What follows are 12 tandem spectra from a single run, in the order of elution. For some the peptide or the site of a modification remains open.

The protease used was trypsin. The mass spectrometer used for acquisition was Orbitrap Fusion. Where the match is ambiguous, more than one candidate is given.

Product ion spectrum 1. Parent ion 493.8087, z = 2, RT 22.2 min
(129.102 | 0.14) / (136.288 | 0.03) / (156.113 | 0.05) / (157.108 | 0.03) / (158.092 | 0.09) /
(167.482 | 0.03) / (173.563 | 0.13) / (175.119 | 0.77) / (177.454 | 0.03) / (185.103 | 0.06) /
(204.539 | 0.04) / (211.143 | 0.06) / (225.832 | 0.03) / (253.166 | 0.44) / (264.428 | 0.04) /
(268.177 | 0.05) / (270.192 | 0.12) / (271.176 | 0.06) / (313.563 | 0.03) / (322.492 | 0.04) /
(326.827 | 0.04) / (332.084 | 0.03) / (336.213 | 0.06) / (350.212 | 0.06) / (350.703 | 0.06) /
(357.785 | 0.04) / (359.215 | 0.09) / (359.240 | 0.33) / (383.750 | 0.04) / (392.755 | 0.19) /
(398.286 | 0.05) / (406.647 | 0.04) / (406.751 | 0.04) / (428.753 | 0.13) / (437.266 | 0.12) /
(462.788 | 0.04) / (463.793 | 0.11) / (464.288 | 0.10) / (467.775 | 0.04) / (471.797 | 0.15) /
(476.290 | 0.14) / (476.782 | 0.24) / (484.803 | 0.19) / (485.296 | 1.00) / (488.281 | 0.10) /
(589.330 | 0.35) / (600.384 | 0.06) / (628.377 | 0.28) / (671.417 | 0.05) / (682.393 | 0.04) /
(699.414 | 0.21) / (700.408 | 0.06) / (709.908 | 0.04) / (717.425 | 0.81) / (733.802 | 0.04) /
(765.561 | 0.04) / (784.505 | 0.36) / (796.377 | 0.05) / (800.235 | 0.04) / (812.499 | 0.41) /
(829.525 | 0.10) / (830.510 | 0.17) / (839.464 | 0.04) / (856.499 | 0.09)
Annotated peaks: 175.119 -> y1, 359.240 -> y3, 488.281 -> y4, 589.330 -> y5, 717.425 -> y6, 359.215 -> y6++, 437.266 -> y7++, 270.192 -> b2, 398.286 -> b3, 628.377 -> b5, 699.414 -> b6, 350.212 -> b6++, 812.499 -> b7, 406.751 -> b7++, 157.108 -> y1-H2O, 158.092 -> y1-NH3, 271.176 -> y2-NH3, 350.703 -> y6-NH3++, 856.499 -> y7-NH3, 428.753 -> y7-NH3++, 253.166 -> b2-NH3, 682.393 -> b6-NH3, 600.384 -> a5, 671.417 -> a6, 784.505 -> a7, 484.803 -> prec-H2O++, 485.296 -> prec-NH3++
Proposed sequence: LRKTEALR
Assignment confidence: tentative
Close rivals: LRKTEAIR - tentative

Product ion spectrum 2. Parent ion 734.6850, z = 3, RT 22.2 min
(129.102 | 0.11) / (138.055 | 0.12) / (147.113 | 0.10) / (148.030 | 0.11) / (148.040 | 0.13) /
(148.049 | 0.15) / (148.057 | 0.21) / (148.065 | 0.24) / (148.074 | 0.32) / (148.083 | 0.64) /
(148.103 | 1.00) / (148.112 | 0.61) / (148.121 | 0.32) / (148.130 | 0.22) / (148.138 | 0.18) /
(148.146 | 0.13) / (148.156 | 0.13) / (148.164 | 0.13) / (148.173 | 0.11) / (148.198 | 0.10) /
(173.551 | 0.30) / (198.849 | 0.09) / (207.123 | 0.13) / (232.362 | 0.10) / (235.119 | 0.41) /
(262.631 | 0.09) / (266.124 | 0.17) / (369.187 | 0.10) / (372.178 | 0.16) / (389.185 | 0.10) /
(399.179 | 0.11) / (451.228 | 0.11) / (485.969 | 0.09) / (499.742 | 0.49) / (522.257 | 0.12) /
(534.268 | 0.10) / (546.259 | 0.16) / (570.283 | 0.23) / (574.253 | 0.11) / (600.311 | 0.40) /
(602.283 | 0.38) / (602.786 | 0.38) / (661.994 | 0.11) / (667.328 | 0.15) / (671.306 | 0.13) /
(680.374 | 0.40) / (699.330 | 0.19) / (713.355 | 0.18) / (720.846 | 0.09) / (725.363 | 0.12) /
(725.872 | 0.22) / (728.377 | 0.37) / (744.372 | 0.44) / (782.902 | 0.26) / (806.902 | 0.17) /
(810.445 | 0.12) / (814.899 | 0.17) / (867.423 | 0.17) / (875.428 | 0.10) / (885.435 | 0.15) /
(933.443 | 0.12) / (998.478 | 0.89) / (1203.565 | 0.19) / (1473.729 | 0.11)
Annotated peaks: 147.113 -> y1, 744.372 -> y6, 534.268 -> y9++, 814.899 -> y14++, 667.328 -> y17+++, 574.253 -> b5, 671.306 -> b6, 499.742 -> b9++, 129.102 -> y1-H2O, 680.374 -> y6-CH4SO, 782.902 -> y14-CH4SO++, 720.846 -> b13-H2O++, 546.259 -> a5, 713.355 -> prec-CH4SO+++
Proposed sequence: AMPHHPQAQHHSVPPQQM[Oxidation]K
Assignment confidence: fair
Close rivals: AM[Oxidation]PHHPQAQHHSVPPQQMK - speculative

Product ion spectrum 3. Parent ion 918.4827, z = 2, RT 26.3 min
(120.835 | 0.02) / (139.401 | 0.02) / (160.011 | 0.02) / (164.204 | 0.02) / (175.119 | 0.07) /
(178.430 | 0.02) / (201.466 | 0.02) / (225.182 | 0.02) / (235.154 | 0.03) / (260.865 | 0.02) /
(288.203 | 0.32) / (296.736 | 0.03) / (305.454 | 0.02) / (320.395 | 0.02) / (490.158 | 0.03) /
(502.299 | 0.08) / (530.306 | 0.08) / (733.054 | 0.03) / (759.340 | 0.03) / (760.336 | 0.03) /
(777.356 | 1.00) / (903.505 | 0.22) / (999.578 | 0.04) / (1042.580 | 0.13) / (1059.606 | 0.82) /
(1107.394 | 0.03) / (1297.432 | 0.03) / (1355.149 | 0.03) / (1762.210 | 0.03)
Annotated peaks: 175.119 -> y1, 288.203 -> y2, 1059.606 -> y8, 530.306 -> y8++, 777.356 -> b7, 1042.580 -> y8-NH3, 760.336 -> b7-NH3
Proposed sequence: EFGALMQQNRLYPLR
Assignment confidence: tentative

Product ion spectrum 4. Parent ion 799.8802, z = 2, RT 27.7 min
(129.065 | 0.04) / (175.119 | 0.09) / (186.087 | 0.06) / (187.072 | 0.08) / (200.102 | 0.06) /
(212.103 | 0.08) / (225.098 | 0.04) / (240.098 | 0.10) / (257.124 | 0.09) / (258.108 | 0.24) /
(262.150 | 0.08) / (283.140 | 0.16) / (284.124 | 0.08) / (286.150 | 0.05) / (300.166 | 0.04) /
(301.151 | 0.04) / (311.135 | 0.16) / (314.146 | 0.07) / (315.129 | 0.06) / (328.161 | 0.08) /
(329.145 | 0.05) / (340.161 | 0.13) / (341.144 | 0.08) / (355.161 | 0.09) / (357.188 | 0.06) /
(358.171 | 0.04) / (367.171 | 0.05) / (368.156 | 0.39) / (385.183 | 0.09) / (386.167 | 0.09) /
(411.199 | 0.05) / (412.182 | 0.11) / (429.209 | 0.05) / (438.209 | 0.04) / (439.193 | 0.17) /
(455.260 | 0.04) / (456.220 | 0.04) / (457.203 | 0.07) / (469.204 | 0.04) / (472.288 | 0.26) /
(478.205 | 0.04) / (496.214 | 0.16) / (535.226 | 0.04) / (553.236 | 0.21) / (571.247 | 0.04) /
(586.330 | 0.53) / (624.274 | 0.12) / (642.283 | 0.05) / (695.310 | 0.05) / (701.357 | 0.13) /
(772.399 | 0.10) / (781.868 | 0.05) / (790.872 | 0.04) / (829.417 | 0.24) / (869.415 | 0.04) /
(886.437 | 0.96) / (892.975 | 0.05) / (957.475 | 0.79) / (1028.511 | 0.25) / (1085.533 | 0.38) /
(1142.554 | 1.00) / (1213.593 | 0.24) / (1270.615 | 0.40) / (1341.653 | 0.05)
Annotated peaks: no assignments
Proposed sequence: unassigned

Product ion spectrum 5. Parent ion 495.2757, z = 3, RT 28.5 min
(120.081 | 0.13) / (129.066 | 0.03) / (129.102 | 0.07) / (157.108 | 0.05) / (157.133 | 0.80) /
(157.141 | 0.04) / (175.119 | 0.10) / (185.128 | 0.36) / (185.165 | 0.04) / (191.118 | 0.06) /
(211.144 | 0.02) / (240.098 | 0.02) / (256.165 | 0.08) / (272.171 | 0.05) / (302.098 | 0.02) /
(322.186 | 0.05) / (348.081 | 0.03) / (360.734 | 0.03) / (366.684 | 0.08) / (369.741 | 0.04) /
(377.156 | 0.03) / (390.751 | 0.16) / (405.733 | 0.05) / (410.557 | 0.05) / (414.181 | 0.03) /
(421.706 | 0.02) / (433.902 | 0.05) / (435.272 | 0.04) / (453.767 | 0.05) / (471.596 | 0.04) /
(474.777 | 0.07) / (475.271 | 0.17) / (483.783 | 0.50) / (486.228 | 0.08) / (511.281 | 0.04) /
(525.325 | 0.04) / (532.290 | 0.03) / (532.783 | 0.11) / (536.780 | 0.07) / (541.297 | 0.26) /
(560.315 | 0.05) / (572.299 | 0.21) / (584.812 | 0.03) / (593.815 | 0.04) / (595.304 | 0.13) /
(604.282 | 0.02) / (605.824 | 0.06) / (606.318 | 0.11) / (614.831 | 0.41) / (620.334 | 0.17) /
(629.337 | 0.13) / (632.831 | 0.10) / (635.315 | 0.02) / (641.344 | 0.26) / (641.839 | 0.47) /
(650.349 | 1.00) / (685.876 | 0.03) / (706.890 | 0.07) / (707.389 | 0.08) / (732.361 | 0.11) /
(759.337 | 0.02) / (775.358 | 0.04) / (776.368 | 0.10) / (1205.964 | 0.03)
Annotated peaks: no assignments
Proposed sequence: unidentified

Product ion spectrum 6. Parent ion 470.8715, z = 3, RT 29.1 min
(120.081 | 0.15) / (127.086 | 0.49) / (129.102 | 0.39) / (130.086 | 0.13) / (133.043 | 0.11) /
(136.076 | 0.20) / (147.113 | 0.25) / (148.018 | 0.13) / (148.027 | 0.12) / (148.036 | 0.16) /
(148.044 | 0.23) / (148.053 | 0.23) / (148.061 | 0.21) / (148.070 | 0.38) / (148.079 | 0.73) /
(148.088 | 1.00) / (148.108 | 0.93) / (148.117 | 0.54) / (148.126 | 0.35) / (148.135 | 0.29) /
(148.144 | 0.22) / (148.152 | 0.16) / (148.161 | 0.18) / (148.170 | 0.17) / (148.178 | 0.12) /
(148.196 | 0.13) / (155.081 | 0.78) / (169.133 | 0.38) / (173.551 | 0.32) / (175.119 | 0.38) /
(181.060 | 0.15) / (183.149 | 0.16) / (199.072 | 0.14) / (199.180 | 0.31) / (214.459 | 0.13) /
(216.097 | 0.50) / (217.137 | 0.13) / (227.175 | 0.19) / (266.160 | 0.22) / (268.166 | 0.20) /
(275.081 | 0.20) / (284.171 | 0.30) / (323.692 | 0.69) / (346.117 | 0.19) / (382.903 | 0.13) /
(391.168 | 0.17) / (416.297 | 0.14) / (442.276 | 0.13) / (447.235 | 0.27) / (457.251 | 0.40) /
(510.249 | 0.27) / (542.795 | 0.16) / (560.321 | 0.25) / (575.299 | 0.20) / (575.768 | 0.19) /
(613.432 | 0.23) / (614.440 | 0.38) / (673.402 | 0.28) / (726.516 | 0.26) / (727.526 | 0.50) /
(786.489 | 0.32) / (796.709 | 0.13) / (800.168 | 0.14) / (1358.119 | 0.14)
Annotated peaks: no assignments
Proposed sequence: no reliable match

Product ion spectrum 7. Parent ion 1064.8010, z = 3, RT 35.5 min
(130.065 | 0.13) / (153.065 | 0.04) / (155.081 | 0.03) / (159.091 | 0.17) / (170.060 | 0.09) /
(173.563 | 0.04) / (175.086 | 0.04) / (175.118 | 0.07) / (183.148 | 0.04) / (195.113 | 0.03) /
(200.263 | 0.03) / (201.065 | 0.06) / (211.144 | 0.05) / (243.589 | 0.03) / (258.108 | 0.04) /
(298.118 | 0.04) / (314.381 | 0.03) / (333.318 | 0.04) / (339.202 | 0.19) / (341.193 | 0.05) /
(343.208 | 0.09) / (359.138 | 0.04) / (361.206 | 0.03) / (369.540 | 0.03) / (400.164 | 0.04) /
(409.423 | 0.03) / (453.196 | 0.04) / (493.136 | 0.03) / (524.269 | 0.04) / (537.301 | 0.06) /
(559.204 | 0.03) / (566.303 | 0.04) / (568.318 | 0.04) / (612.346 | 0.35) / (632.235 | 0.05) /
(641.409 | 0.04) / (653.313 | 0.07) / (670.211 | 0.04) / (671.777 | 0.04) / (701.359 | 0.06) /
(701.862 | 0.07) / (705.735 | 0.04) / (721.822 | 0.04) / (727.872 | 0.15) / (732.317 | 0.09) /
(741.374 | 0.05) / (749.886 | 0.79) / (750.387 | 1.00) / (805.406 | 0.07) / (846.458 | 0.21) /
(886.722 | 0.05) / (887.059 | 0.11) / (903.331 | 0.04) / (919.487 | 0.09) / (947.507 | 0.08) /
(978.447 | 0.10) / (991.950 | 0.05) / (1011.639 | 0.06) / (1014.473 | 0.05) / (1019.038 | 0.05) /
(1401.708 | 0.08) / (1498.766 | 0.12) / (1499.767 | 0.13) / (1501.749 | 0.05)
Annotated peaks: no assignments
Proposed sequence: unidentified

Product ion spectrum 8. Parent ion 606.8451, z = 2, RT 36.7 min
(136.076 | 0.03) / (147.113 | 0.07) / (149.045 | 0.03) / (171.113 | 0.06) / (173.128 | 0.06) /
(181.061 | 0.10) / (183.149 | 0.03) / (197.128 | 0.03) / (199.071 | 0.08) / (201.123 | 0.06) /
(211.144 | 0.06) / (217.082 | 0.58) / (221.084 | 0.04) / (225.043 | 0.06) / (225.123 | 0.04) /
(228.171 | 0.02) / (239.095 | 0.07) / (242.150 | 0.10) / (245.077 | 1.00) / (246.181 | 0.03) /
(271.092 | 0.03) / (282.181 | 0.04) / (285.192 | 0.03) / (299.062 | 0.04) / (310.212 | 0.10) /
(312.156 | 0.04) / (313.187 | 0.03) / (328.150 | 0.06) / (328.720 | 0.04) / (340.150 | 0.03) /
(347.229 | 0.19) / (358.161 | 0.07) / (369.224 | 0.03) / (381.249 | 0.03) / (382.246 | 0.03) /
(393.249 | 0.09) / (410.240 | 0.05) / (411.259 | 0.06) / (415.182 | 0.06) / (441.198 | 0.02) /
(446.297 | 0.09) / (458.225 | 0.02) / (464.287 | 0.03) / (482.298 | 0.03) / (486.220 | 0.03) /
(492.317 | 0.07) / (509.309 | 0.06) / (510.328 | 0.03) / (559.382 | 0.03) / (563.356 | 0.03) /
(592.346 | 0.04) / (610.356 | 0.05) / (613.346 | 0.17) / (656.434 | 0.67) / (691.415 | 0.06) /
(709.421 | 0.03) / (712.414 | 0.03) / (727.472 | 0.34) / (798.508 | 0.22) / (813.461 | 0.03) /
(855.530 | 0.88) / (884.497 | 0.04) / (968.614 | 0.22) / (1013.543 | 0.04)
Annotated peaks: no assignments
Proposed sequence: no confident match

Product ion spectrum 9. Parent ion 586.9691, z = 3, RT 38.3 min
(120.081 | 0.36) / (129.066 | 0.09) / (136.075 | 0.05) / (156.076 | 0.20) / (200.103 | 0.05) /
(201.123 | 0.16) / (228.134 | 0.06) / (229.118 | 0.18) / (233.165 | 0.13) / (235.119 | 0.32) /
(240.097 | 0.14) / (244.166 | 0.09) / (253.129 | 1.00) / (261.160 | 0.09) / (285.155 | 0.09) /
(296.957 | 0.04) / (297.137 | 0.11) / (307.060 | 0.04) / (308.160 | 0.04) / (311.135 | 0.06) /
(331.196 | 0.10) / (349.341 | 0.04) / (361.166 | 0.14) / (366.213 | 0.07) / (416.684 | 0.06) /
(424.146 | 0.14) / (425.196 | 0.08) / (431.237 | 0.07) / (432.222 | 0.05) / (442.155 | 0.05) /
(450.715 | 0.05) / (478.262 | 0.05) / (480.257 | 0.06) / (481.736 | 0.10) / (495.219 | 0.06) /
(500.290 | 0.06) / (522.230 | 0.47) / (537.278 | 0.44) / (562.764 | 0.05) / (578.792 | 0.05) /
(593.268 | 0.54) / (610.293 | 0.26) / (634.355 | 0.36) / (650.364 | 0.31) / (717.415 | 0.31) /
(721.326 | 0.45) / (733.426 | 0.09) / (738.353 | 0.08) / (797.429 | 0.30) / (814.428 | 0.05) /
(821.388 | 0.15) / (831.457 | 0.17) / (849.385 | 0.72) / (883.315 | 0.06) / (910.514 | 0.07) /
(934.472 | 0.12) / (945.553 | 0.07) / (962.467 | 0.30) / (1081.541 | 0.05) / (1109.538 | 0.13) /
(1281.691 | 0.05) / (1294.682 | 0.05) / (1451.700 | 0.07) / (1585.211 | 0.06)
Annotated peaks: no assignments
Proposed sequence: not identified

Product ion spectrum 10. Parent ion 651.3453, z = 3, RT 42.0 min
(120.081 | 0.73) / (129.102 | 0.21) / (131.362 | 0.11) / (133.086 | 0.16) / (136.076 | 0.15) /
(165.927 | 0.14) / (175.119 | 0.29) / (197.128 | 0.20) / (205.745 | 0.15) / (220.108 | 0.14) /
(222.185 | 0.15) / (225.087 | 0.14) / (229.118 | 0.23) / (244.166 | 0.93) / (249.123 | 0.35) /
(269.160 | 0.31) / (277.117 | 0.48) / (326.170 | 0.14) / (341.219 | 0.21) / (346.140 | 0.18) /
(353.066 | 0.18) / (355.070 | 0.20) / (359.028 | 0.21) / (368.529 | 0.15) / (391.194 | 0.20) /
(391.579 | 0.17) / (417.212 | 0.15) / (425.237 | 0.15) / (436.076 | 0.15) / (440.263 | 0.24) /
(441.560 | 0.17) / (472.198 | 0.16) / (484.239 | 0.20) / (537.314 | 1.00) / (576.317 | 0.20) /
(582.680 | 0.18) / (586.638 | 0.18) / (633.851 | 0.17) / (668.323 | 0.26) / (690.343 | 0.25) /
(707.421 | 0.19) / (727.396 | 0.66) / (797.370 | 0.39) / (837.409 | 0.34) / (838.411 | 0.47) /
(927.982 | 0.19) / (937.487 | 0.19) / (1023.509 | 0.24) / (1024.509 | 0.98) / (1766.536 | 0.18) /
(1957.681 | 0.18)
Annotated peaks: no assignments
Proposed sequence: unassigned

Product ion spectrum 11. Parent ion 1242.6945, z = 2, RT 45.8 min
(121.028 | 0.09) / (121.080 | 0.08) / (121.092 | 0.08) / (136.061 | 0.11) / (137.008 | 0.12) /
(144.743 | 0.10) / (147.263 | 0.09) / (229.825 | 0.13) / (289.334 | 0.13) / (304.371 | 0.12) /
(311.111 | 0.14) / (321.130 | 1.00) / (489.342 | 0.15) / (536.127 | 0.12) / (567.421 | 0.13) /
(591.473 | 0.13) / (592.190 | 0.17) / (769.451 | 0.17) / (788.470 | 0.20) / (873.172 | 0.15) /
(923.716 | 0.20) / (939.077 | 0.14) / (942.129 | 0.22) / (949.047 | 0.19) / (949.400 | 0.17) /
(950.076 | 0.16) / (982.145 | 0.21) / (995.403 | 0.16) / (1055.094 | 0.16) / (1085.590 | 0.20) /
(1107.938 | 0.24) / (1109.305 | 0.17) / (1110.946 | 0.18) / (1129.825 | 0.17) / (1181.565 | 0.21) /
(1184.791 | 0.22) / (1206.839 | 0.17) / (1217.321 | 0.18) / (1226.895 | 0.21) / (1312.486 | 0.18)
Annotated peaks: no assignments
Proposed sequence: unknown

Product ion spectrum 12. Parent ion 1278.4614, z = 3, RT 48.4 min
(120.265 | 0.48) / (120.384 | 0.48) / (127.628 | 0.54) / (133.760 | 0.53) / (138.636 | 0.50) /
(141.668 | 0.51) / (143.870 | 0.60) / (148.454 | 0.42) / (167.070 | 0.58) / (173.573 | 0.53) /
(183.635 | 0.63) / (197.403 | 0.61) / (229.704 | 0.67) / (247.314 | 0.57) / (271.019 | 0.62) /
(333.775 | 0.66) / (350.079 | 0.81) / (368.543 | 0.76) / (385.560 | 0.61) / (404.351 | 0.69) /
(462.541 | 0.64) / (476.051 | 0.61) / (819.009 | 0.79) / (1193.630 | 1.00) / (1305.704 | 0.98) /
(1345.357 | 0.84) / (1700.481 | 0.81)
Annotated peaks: no assignments
Proposed sequence: no peptide assigned